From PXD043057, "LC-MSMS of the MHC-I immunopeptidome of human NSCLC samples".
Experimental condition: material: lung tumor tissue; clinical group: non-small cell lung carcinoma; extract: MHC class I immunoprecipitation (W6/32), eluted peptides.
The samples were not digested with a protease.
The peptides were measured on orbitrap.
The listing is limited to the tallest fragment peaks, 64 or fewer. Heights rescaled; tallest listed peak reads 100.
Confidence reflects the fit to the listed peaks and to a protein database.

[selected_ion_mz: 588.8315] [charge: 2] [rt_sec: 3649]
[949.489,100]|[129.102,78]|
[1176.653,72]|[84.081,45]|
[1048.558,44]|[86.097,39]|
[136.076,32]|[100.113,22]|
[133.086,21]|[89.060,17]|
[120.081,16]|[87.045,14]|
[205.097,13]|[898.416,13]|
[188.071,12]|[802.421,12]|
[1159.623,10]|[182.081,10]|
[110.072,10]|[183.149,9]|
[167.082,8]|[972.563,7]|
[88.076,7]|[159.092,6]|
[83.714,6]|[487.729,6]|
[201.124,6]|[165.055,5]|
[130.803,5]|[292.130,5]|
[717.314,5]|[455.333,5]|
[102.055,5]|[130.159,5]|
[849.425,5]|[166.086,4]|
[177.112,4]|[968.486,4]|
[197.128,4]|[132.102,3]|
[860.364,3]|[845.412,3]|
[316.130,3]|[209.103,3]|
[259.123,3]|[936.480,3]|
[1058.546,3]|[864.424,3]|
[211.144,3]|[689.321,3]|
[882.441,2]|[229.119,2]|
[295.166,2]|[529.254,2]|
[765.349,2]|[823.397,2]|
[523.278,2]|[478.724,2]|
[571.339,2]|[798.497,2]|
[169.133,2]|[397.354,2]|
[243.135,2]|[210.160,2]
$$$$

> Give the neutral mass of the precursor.
The value is 1175.648 Da, the product of (m/z − 1.00728) and 2.

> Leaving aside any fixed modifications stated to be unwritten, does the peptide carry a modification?
No reportable modification.

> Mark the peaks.
949.49 -> y8; 1176.65 -> precursor; 84.08 -> imm K-NH3; 1048.56 -> y9; 86.10 -> imm L/I; 120.08 -> imm F; 205.10 -> y1; 802.42 -> y7; 972.56 -> b9; 159.09 -> imm W; 292.13 -> y2; 211.14 -> b2-NH3; 571.34 -> b5-NH3; 798.50 -> b7; 210.16 -> b2-H2O

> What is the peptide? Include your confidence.
KVFGRPISSW (99%)

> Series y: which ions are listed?
y1, y2, y7, y8 and y9.

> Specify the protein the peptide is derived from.
SEC14-like protein 1 (SEC14L1, Q92503), residues 383 to 392.

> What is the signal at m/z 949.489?
It is y8 at m/z 949.489: the last 8 residues (FGRPISSW), charge 1+.

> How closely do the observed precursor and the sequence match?
From the calculated m/z, 588.8298, an error of +2.8 ppm follows.